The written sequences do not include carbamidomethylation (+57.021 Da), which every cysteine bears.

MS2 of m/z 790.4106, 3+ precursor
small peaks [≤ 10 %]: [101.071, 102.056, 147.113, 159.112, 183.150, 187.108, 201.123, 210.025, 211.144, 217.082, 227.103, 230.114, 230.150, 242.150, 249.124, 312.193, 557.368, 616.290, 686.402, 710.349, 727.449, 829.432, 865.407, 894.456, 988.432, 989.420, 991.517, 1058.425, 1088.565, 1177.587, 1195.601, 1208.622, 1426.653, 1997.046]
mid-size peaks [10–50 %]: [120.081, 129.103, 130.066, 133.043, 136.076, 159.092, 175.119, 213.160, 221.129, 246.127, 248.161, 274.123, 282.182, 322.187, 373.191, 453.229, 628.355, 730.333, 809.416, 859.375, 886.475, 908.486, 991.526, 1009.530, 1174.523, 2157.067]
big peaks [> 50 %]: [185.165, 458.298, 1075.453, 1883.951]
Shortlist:
* VICLPEGYTKYDMIEVPITK 0.99
Modified residues: only the fixed ones; Theoretical neutral mass: 2368.2058 Da; Mass error: +1.7 ppm; Protein match: Ubiquitin-like 1-activating enzyme E1A (Tb09.211.3610, Q38DE8); Position in protein: 1083-1102; Species: Trypanosoma brucei; Neutral mass: 2368.210 Da; Order taken from the database: V1-I2, P5-E6, G7-K10, Y11-E15, P17-I18
Assignments:
1883.951,y16
458.298,y4
185.165,a2
373.191,b3
133.043,imm C(cam)
213.160,b2
248.161,y2
129.103,y1-H2O
2157.067,y18
136.076,imm Y
1997.046,y17
312.193,internal-PIT
147.113,y1
557.368,y5
829.432,y14++
102.056,imm E
230.150,y2-H2O
1208.622,y10

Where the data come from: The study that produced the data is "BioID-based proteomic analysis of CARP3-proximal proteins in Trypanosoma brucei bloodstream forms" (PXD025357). This one is from Trypanosoma brucei. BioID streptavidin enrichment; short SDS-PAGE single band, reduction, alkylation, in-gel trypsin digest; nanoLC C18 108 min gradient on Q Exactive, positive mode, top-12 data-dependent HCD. Recorded for this sample: material: cells; time: bloodstream form. Digestion: trypsin. These spectra were measured on Q Exactive. The software merged each recognised isotope cluster into one peak at charge 1.